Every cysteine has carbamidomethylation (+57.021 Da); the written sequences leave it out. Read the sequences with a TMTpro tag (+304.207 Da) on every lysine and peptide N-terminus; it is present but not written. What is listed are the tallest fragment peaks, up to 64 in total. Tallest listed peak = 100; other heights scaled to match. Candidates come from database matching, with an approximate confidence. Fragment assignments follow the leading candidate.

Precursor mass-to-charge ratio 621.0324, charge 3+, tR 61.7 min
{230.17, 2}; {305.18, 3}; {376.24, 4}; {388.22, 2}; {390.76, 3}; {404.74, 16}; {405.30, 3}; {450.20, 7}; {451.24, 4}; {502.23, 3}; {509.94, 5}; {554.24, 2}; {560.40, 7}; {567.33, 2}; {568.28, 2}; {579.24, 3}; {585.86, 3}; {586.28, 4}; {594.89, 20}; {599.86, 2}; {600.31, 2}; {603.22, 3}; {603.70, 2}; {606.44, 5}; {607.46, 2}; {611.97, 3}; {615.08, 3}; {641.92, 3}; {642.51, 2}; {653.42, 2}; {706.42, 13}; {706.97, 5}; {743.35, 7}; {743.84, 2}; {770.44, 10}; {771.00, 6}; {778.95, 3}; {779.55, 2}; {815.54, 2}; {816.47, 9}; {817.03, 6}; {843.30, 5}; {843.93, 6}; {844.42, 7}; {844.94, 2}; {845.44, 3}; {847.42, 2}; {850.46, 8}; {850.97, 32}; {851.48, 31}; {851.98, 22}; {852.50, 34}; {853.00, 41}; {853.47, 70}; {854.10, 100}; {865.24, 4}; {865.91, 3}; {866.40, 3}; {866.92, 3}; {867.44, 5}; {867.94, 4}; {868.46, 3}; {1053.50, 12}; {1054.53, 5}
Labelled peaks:
450.20 → y3 +QFR
579.24 → y4 +E
843.30 → y6 +TY
1053.50 → y8 +PL
376.24 → b1 +A
404.74 → b2 2+ +K
560.40 → b5 2+ +PLT
641.92 → b6 2+ +Y
706.42 → b7 2+ +E
770.44 → b8 2+ +Q
305.18 → y2-NH3
1054.53 → y8 isotope
Sequence: AKPLTYEQFR
Assignment confidence: 0.90
Could also be: none close
Elemental formula: C74[13C]14H139N17[15N]4O22 | Matched intensity: 15% | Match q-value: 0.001 | Protein: AB hydrolase-1 domain-containing protein (KY5_7690c, A0A291QMC4) | Taxon: Streptomyces formicae

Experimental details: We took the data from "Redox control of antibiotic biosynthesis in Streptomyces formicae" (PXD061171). Origin (species): Streptomyces formicae. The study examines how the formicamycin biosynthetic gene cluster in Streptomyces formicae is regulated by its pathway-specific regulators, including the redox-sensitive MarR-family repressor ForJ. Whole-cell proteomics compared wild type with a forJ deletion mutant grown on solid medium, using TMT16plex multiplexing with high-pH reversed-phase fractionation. Peptides were produced with trypsin as the protease. Instrument: Orbitrap Eclipse; fragmentation: CID. Fragments were measured at unit resolution, so match them within 0.5 m/z.